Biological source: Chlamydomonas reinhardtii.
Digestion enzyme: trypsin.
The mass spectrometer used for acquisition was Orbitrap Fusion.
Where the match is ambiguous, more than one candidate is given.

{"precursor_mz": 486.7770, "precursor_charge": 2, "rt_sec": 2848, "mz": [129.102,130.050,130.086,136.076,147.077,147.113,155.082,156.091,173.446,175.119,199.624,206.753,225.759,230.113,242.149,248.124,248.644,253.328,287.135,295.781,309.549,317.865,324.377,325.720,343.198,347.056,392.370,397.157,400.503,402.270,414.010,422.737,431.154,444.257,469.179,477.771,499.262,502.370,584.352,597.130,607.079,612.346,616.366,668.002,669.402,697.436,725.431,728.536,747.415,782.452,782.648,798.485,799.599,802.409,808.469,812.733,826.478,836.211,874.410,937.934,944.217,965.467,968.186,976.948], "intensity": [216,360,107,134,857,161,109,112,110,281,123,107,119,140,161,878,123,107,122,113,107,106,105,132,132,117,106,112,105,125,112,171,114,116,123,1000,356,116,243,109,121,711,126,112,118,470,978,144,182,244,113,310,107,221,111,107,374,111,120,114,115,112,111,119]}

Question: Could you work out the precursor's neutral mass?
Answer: 971.539 Da, where the mass equals 2 times (m/z − 1.00728).

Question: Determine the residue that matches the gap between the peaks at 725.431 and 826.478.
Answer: With a residue mass of 101.048, threonine (T) matches the gap of 101.047.

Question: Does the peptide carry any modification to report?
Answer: The answer is no.

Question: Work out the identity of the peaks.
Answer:
y1-NH3: 130.050
y1: 147.077
y2-H2O: 230.113
y2: 248.124
y3-H2O: 343.198
precursor-H2O²⁺: 477.771
b5: 499.262
a6: 584.352
b6: 612.346
a7: 697.436
b7: 725.431
a8: 798.485
b8-H2O: 808.469
b8: 826.478

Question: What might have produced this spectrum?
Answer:
  RAAEALLTQ: almost certain, 99%

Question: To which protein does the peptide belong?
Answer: Amine oxidase domain-containing protein (CHLRE_12g560900v5, A0A2K3D5G7), residues 459 to 467.

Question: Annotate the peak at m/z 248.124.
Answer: The ion y2 accounts for m/z 248.124: the last 2 residues (TQ), charge 1+.